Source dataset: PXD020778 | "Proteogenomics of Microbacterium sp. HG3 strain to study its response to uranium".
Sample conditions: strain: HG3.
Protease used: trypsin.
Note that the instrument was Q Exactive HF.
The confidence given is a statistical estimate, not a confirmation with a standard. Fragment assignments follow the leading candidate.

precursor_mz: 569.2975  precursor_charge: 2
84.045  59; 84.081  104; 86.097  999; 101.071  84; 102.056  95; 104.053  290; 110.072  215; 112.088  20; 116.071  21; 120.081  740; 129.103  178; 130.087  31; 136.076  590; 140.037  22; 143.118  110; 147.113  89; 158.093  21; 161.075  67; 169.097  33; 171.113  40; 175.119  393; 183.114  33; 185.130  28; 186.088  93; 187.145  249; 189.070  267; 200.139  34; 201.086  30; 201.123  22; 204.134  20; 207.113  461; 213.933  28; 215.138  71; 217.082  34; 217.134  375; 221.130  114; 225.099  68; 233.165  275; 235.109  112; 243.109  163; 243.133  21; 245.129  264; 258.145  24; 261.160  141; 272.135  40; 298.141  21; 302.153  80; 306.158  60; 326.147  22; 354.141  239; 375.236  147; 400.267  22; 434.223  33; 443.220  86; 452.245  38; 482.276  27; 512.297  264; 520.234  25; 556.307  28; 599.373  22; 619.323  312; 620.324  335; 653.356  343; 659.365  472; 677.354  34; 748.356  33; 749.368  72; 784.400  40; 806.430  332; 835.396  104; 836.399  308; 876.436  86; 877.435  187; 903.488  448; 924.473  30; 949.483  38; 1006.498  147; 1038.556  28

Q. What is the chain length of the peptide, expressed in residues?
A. Length: 9 residues.

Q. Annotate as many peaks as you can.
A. y1 175.119, y3 375.236, y4 512.297, y5 659.365, y6 806.430, y7 903.488, y7^2+ 452.245, b2 235.109, y1-NH3 158.093, a2 207.113, int(AP) 169.097, int(SL-H2O) 183.114, int(SL) 201.123, int(PF-CO) 217.134, int(HS) 225.099, int(PF) 245.129, immonium L/I 86.097, immonium H 110.072, immonium R-NH3 112.088, immonium F 120.081, immonium Y 136.076

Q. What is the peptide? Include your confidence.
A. YAPFFHSLR
Match confidence: 99%

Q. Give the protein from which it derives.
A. Glutamate-1-semialdehyde 2,1-aminomutase (hemL, A0AAD3X307, Microbacterium maritypicum), residues 388 to 396; it is shared, with other genes numbering 1.

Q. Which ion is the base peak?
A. The peak at m/z 86.097 belongs to immonium L/I, i.e. the immonium ion of leucine or isoleucine.